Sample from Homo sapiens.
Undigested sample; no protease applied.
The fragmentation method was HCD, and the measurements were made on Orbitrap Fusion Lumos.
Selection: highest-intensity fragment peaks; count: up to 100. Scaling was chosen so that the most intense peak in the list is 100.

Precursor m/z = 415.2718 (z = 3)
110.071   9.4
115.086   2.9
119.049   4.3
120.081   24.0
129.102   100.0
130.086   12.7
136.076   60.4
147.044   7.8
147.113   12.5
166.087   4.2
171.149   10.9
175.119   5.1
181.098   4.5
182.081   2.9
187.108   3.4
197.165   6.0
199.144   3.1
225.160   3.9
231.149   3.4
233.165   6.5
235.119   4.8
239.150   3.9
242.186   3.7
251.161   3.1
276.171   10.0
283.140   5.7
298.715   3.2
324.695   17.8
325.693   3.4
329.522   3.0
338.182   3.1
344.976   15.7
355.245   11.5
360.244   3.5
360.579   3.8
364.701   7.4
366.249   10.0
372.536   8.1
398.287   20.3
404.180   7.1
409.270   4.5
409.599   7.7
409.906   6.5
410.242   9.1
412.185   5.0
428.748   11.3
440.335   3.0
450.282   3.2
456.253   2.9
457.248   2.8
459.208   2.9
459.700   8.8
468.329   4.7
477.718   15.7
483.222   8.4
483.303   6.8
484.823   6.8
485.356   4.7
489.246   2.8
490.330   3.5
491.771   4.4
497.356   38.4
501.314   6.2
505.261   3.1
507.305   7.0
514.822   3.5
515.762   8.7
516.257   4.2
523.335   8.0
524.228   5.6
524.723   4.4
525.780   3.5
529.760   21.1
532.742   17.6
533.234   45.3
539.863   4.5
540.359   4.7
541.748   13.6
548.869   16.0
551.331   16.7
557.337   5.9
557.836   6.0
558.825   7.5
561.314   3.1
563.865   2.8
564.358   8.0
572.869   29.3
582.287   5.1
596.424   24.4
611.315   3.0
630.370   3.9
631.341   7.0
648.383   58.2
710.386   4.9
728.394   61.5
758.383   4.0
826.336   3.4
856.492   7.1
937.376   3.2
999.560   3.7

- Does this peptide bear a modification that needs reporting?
  No, there is none to report.

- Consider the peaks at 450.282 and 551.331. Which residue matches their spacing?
  Delta = 101.049; match: threonine (T) (residue mass 101.048).

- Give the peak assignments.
  * 648.383 = y5
* 497.356 = internal VRLK
* 572.869 = y9++
* 596.424 = b5
* 120.081 = F immonium
* 398.287 = internal RLK
* 324.695 = y5++
* 551.331 = y4
* 355.245 = b3
* 171.149 = a2
* 276.171 = y4++
* 523.335 = y8++
* 564.358 = y9-NH3++
* 409.599 = parent-NH3+++
* 483.303 = internal KPTR
* 468.329 = b4
* 409.270 = parent-H2O+++
* 539.863 = b9++
* 166.087 = y1
* 630.370 = y5-H2O
* 514.822 = y8-NH3++
* 298.715 = b5++
* 450.282 = y3
* 199.144 = b2
* 440.335 = a4
* 563.865 = y9-H2O++

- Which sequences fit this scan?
  VVRLKPTRKF, confident, 99%

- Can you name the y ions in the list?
  y1, y3, y4, y5, y8 and y9.

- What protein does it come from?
  Large ribosomal subunit protein uL13 (RPL13A, P40429), residues 126 to 135 (shared; other genes: 1).